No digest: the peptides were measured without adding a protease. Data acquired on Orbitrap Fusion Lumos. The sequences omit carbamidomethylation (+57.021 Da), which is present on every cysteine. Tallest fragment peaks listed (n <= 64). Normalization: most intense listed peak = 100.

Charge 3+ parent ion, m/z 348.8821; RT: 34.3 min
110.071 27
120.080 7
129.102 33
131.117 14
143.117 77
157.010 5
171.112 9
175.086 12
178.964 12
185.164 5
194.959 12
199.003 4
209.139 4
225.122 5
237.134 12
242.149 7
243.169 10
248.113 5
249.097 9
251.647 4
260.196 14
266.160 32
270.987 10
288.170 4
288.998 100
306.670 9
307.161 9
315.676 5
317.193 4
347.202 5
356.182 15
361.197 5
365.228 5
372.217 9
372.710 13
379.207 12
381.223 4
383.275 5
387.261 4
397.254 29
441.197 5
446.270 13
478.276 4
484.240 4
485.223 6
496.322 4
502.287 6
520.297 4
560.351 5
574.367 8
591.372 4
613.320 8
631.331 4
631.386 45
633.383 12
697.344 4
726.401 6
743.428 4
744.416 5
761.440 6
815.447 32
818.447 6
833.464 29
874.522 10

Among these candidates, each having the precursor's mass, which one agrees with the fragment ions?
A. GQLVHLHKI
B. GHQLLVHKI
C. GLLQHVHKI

Pick C, GLLQHVHKI. Totals of matched b and y ions: 2 for A, 3 for B and 9 for C.

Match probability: 99%
Fragment assignments: y2 +KI 260.196, y3 +H 397.254, y4 +V 496.322, y5 +H 633.383, y5++ 317.193, y6 +Q 761.440, y6++ 381.223, y7 +L 874.522, b2 +GL 171.112, y2-NH3 243.169, y6-NH3 744.416, y6-NH3++ 372.710, a2 143.117, internal-VHK 365.228, internal-LQH 379.207, internal-LQHV 478.276, internal-HVHK 502.287, immonium H 110.071